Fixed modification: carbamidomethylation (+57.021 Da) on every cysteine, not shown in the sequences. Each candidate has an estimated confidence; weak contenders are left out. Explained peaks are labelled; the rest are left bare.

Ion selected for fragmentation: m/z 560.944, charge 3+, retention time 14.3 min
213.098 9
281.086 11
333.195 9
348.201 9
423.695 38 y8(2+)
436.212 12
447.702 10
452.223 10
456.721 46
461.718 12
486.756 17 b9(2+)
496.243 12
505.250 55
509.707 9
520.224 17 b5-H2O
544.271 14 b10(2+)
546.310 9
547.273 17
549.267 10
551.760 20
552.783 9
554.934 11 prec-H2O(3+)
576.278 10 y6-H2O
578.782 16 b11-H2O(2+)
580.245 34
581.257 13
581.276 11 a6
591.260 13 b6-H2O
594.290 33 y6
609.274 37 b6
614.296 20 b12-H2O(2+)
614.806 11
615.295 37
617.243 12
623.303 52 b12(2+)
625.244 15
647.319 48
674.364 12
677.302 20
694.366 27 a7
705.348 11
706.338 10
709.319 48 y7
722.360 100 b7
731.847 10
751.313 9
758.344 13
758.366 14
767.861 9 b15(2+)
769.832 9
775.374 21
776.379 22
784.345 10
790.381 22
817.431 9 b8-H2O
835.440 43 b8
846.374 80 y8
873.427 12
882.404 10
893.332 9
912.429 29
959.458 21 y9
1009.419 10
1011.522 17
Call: HGNQTAIIHDSAMTGK (confidence 0.90)
PTMs: none
Intensity explained: 47%
Cleavages seen: 7 of 15
Specificity: one end was not made by the enzyme
Stretches of unproven order: H1-A6, S11-A12, M13-G15

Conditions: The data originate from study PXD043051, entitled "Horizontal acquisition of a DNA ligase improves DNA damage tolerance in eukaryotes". The sample is from Adineta vaga. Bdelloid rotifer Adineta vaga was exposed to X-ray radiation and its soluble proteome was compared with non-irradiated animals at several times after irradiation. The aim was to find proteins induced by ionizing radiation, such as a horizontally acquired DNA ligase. Experimental condition: material: whole animal soluble protein extract. Digested with trypsin. Acquisition was done on timsTOF Pro.